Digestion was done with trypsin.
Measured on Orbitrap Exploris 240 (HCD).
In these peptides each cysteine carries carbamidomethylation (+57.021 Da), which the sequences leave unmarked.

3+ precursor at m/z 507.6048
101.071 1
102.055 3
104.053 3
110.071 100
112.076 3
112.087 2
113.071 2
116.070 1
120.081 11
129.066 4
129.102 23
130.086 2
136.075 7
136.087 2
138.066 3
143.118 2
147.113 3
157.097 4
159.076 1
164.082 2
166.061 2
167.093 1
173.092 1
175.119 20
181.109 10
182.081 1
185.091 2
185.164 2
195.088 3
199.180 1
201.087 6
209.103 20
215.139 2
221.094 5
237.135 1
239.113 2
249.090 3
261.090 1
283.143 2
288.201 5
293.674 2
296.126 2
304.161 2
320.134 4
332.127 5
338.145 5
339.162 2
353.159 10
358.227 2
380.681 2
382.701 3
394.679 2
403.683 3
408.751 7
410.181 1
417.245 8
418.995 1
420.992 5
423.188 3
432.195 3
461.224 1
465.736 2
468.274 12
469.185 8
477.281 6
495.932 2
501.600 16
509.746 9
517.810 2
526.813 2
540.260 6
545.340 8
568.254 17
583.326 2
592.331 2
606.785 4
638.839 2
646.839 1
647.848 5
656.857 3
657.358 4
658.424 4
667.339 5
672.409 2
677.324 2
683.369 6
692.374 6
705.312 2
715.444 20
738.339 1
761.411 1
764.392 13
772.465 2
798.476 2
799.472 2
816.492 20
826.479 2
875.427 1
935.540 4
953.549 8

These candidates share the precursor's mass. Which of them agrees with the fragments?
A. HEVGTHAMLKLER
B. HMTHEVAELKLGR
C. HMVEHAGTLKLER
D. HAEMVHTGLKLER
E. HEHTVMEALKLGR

D. Matched b and y fragment ions: 7 for A, 5 for B, 11 for C, 23 for D and 2 for E.

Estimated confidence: secure, 99%
Marked peaks: 102.06: imm E | 104.05: imm M | 110.07: imm H | 112.09: imm R-NH3 | 159.08: internal TG | 173.09: internal AE-CO | 175.12: y1 | 181.11: a2 | 201.09: internal AE | 209.10: b2 | 237.14: internal VH | 239.11: internal HT | 261.09: internal EM | 304.16: y2 | 320.13: b3-H2O | 332.13: internal AEM | 338.15: b3 | 353.16: b6++ | 358.23: y6++ | 394.68: b7-H2O++ | 403.68: b7++ | 408.75: y7++ | 417.25: y3 | 423.19: b8-H2O++ | 432.20: b8++ | 468.27: y8-H2O++ | 469.19: b4 | 477.28: y8++ | 501.60: parent-H2O+++ | 517.81: y9-H2O++ | 526.81: y9++ | 540.26: a5 | 545.34: y4 | 568.25: b5 | 583.33: y10-H2O++ | 592.33: y10++ | 647.85: y11-H2O++ | 656.86: y11++ | 657.36: y11++ isotope | 658.42: y5 | 683.37: y12-H2O++ | 692.37: y12++ | 705.31: b6 | 715.44: y6 | 798.48: y7-H2O | 799.47: y7-NH3 | 816.49: y7 | 935.54: y8-H2O | 953.55: y8